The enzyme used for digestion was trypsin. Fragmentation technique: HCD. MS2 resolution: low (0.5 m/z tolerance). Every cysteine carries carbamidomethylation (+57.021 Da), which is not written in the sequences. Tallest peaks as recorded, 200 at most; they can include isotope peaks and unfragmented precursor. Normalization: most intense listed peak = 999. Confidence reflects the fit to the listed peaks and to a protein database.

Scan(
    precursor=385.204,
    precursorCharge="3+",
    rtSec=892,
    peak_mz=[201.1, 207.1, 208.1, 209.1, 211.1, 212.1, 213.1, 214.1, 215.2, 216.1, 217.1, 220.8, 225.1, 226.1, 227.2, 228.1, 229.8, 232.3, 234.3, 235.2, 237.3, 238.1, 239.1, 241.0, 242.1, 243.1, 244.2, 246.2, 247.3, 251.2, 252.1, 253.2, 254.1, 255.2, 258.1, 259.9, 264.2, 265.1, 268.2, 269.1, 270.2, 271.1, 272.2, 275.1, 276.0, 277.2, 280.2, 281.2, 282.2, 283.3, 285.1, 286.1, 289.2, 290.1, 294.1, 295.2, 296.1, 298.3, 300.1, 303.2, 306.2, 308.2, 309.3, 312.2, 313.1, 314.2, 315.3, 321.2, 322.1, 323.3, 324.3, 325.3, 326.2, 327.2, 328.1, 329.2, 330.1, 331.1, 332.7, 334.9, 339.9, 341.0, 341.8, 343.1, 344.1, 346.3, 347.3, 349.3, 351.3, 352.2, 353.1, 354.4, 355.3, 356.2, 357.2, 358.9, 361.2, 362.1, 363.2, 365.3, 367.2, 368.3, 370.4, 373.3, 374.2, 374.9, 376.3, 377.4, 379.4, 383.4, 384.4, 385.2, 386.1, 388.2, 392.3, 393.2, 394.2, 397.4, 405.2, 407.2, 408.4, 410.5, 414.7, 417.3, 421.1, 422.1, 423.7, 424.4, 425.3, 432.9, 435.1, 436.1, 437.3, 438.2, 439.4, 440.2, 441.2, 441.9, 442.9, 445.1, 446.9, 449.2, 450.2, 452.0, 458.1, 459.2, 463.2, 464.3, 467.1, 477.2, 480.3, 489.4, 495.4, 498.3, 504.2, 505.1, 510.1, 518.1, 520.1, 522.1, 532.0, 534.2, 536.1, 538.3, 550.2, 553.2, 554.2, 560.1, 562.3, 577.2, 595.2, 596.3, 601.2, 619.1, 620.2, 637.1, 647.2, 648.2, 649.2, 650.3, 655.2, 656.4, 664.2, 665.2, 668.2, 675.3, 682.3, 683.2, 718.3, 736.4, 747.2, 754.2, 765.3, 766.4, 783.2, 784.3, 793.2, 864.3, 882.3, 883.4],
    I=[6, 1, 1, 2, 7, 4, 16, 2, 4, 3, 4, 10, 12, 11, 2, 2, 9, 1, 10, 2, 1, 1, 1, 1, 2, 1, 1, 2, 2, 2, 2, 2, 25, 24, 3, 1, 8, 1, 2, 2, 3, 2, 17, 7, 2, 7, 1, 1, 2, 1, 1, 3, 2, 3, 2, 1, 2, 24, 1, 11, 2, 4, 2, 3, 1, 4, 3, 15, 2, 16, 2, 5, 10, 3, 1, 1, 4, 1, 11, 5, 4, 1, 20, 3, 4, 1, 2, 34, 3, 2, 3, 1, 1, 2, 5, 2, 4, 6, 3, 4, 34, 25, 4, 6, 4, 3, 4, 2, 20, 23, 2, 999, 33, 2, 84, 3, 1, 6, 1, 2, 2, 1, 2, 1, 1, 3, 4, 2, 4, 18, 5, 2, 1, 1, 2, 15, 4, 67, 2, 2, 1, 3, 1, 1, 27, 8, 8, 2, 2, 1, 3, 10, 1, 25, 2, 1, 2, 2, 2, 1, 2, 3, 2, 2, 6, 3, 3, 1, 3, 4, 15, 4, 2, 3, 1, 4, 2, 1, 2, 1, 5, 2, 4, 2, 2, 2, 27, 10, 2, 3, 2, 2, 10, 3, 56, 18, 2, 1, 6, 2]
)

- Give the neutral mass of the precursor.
  1152.590 Da, where the mass equals 3 times (m/z − 1.00728).

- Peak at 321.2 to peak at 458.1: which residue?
  gap=136.9; residue=histidine (H); residue mass=137.1

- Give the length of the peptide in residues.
  The peptide has 11 residues.

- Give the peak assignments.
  {"234.3": "y2+ +SK", "321.2": "y3+ +S", "458.1": "y4+ +H", "229.8": "y4++", "595.2": "y5+ +H", "298.3": "y5++", "682.3": "y6+ +S", "341.8": "y6++", "783.2": "y7+ +T", "392.3": "y7++", "441.9": "y8++ +V", "498.3": "y9++ +L", "272.2": "b3+ +GTL", "303.2": "y3-H2O+", "440.2": "y4-H2O+", "432.9": "y8-H2O++", "489.4": "y9-H2O++", "254.1": "b3-H2O+", "379.4": "precursor-H2O+++", "441.2": "y4-H2O+ isotope", "459.2": "y4+ isotope", "596.3": "y5+ isotope", "683.2": "y6+ isotope", "784.3": "y7+ isotope"}

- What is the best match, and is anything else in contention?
  GTLVTSHHSSK
How sure: 99%

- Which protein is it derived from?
  Aspartokinase 1 (dapG, Q04795), residues 242 to 252.

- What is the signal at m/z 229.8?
  m/z 229.8: y4++, the last 4 residues (HSSK), charge 2+.